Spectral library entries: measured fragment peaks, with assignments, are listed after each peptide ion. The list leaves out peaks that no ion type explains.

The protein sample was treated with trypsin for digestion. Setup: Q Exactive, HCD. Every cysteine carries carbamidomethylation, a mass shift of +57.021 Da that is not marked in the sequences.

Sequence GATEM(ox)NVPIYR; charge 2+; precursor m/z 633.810
101.071 (I=6) <a2>
129.066 (I=6) <b2>
175.119 (I=14) <y1>
212.102 (I=8) <b3-H2O>
230.113 (I=6) <b3>
338.182 (I=8) <y2>
341.146 (I=9) <b4-H2O>
548.318 (I=100) <y4>
647.383 (I=10) <y5>
761.426 (I=22) <y6>
844.464 (I=12) <y7-CH4SO>
908.453 (I=18) <y7>
Probability correct: 99%